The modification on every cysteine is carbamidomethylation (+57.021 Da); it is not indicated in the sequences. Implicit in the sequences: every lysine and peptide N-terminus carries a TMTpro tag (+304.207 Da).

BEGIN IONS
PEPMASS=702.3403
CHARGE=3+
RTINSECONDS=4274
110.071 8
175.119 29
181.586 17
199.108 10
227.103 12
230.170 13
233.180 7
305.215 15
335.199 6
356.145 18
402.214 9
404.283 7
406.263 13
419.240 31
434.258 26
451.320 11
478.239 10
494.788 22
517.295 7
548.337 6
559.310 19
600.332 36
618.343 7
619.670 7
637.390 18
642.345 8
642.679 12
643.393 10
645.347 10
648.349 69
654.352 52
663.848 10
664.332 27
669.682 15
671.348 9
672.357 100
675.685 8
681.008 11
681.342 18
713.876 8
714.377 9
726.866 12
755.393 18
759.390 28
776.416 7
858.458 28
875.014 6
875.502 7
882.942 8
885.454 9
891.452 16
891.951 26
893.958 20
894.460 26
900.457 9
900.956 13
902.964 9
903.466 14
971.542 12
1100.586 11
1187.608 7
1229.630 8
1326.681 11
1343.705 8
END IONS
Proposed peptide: EM(ox)T(ph)PEEIVNSRPFR (0.99)
Explained intensity: 51%
Backbone bonds with an ion: 7 of 13
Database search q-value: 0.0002
Protein match: DNA/RNA-binding protein ALBA1 (ALBA1, Q8IAX8)
Position in protein: 127-140
Measured neutral mass: 2103.999 Da
Residues the ladder does not order: M2-T3, P4-E5, I7-V8, N9-R11, P12-F13
Identified fragments: [(175.119, "y1"), (199.108, "internal PE-CO"), (227.103, "internal PE"), (305.215, "cleaved tag"), (356.145, "internal PEE"), (402.214, "y3-NH3"), (406.263, "a1"), (419.240, "y3"), (434.258, "b1"), (494.788, "y8 2+"), (517.295, "b2-CH4SO"), (559.310, "y9 2+"), (645.347, "y5-NH3"), (663.848, "y11-NH3 2+"), (664.332, "b3-H3PO4"), (669.682, "p-H3PO4 3+"), (672.357, "y11 2+"), (681.008, "p-CH4SO 3+"), (681.342, "p-CH4SO 3+ isotope"), (713.876, "y12-H3PO4 2+"), (714.377, "y12-H3PO4 2+ isotope"), (759.390, "y6-NH3"), (776.416, "y6"), (858.458, "y7-NH3"), (971.542, "y8-NH3"), (1100.586, "y9-NH3"), (1229.630, "y10-NH3"), (1326.681, "y11-NH3"), (1343.705, "y11")]

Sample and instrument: The sample comes from Plasmodium falciparum 3D7. Sample details: strain: 3D7; material: schizonts; treatment: compound 2 for 2 h then washout for 15 min; extract: phosphopeptides (SMOAC TiO2 and Fe-NTA), high pH reversed-phase fraction; tmt mix: PKG-GFP control, pkg T695A and pkg T695E lines (rapamycin treated), 3 biological x 2 technical replicates; fraction: 4. Protein cleavage by trypsin. Run on Orbitrap Eclipse, fragmented with HCD.